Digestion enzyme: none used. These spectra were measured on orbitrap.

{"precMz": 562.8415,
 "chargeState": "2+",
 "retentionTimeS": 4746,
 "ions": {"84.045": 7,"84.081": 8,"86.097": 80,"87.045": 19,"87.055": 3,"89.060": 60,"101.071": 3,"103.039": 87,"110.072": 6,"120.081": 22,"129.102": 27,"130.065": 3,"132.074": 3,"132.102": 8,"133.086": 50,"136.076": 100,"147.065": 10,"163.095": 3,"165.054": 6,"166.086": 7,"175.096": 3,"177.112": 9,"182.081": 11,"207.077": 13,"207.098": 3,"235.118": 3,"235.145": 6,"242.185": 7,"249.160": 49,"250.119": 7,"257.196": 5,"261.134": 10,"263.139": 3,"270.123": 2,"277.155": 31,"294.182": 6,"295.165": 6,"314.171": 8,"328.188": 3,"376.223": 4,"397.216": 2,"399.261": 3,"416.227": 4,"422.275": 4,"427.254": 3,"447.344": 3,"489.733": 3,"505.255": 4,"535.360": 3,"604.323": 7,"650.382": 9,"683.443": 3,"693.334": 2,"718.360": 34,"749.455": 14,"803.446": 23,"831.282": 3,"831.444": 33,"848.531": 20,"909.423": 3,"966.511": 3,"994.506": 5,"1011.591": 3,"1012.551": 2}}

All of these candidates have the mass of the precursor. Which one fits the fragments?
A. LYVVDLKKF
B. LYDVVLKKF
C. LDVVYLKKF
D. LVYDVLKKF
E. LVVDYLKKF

The answer is LYVVDLKKF, option A. b and y ions with a match: 10 for A, 7 for B, 7 for C, 7 for D and 6 for E.

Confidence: 0.99
Interpreted peaks:
- 84.081: immonium K-NH3
- 86.097: immonium L/I
- 120.081: immonium F
- 136.076: immonium Y
- 166.086: y1
- 249.160: a2
- 277.155: b2
- 294.182: y2
- 314.171: int(VVD)
- 328.188: int(VDL)
- 376.223: b3
- 422.275: y3
- 427.254: int(VVDL)
- 535.360: y4
- 650.382: y5
- 749.455: y6
- 848.531: y7
- 1011.591: y8
Likely also present: RYQGVNLYI/2 at m/z 563.31, with y1 132.102, y2 295.165, b4 505.255, b5 604.323, b6 718.360, b7 831.444, b8 994.506